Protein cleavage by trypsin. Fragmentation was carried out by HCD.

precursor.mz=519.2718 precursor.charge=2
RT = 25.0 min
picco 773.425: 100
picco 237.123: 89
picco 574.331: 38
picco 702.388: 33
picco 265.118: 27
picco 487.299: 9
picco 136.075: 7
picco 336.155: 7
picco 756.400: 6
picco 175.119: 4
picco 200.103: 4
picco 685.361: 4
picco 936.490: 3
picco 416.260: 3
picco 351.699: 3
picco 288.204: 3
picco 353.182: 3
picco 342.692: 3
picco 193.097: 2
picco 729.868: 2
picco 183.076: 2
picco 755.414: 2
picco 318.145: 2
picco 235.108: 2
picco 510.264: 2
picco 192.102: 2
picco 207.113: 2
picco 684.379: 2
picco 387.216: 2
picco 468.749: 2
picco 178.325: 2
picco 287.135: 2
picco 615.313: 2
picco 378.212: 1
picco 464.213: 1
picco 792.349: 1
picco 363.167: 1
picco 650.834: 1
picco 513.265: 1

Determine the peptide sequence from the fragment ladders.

The precursor has m/z 519.2718 and charge 2+, which gives a neutral mass of 1036.529 Da.

y ladder (C-terminus first), start = water + proton (19.018):
y1 175.119: +156.101 = R
y2 288.204: +113.085 = L/I
y3 416.260: +128.056 = Q
y4 487.299: +71.039 = A
y5 574.331: +87.032 = S
y6 702.388: +128.057 = Q
y7 773.425: +71.037 = A
y8 936.490: +163.065 = Y
MH+ - last y ion: 101.05 = T

b ladder, starting at 1.007 for a proton, read from the N-terminus:
b2 265.118: +264.111 = perhaps T + Y (order unknown)
b3 336.155: +71.037 = A
b4 464.213: +128.058 = Q

Sequence matched: TYAQSAQIR (theoretical mass 1036.530 Da). Note that the steps do not separate L from I.

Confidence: very strong, 99%
Peak assignments:
ion	m/z
y7	773.425
a2	237.123
y5	574.331
y6	702.388
b2	265.118
y4	487.299
imm Y	136.075
b3	336.155
y7-NH3	756.400
y1	175.119
internal AQ	200.103
y6-NH3	685.361
y8	936.490
y3	416.260
y6++	351.699
y2	288.204
y6-H2O++	342.692
y7-H2O	755.414
b3-H2O	318.145
internal YA	235.108
prec-H2O++	510.264
internal YA-CO	207.113
y6-H2O	684.379
y7++	387.216
y8++	468.749
internal AQS	287.135
y7-H2O++	378.212
b4	464.213
internal YAQ	363.167